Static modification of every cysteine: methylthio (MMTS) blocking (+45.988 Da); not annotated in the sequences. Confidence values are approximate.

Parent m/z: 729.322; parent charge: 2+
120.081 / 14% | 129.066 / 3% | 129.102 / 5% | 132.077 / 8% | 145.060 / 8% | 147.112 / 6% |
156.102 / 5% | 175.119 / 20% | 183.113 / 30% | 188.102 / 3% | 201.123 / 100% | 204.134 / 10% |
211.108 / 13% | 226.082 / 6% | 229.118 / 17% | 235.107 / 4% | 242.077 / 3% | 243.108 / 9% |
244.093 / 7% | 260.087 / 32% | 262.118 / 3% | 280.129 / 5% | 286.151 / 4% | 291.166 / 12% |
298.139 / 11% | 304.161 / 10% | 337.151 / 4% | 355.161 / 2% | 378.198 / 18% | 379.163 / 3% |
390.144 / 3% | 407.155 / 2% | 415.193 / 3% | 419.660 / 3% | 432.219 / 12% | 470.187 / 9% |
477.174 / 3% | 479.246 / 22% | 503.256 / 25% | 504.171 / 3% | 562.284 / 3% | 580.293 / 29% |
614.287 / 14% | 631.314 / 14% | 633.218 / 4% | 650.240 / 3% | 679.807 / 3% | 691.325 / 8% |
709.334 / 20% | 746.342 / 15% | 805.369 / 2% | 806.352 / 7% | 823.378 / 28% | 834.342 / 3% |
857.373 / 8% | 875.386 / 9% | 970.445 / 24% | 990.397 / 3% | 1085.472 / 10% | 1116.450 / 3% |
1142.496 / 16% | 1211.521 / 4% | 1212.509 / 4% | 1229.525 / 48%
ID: EVSGDFNETTSSGK
Confidence: 0.99
Not ruled out: none in contention
Mods: none; Chemical formula: C59H92N16O27; Calculated mass: 1456.6318 Da; Matched intensity: 68%; Specificity: one end was not made by the enzyme
Ions assigned: 201.123 -> a2 | 1229.525 -> y12 | 260.087 -> SGD internal | 580.293 -> y6 | 823.378 -> y8 | 970.445 -> y9 | 479.246 -> y5 | 709.334 -> y7 | 378.198 -> y4 | 229.118 -> b2 | 1142.496 -> y11 | 120.081 -> F immonium | 211.108 -> b2-H2O | 291.166 -> y3 | 298.139 -> b3-H2O | 204.134 -> y2 | 1085.472 -> y10 | 470.187 -> b5-H2O | 691.325 -> y7-H2O | 145.060 -> SG internal | 806.352 -> y8-NH3 | 244.093 -> NE internal | 226.082 -> NE-H2O internal | 147.112 -> y1 | 129.102 -> y1-H2O | 1211.521 -> y12-H2O | 1212.509 -> y12-NH3 | 262.118 -> FN internal | 562.284 -> y6-H2O | 242.077 -> SGD-H2O internal | 407.155 -> SGDF internal | 805.369 -> y8-H2O | 355.161 -> b4-H2O

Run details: The sample was taken from Marchantia polymorpha. The sample was digested using trypsin. Note that the data were acquired on Orbitrap Exploris 480 with HCD fragmentation.